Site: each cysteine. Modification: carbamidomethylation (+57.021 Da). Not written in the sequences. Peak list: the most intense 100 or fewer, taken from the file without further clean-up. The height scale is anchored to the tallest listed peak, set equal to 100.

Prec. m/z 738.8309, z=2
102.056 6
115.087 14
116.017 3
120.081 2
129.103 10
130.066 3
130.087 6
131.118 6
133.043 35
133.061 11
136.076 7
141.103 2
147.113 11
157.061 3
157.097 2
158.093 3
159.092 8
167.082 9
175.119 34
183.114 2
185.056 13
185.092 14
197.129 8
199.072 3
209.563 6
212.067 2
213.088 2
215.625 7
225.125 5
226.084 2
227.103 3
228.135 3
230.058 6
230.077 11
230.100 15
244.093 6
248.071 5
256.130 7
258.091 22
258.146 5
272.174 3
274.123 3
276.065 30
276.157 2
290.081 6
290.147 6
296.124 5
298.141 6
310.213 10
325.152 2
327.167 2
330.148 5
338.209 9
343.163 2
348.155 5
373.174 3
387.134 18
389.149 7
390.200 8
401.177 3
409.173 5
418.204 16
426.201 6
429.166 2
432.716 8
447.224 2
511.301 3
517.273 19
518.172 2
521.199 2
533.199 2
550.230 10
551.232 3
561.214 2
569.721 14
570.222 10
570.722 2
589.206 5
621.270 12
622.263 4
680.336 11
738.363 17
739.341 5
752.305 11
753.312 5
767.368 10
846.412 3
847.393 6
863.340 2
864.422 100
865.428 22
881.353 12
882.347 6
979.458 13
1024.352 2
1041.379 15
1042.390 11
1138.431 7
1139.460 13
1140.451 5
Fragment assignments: y1 = 175.119, y2 = 290.147, y3 = 418.204, y4 = 517.273, y5 = 680.336, y6 = 767.368, y7 = 864.422, y7 2+ = 432.716, y8 = 979.458, b2 = 225.125, b3 = 338.209, y1-NH3 = 158.093, y3-NH3 = 401.177, y7-H2O = 846.412, y7-NH3 = 847.393, a2 = 197.129, a3 = 310.213, internal PSY-H2O = 330.148, internal VQD = 343.163, internal PSY = 348.155, internal ICD = 389.149, internal PSYV = 447.224, imm C(cam) = 133.043, imm Y = 136.076, y7 isotope = 865.428
Top candidate: [-17.0265]-QLICDPSYVQDR
P(correct): 90%
Competing matches: nothing close
Chemical formula: C63H97N17O22S | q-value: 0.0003 | Protein: Rab GDP dissociation inhibitor (GDI2, A0ABI7Y7N5) | Residues: 279-290 | Protein's organism: Felis catus | Residues whose order the peaks leave open: Q1-L2

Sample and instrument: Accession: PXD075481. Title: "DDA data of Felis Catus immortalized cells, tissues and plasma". Taxon: Felis catus. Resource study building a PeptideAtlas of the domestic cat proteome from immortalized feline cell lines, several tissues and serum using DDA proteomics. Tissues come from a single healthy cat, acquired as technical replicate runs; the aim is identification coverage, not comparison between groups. Experimental condition: material: brain tissue; health: healthy. Digested with trypsin. Precursors were fragmented using HCD; instrument: Q Exactive HF.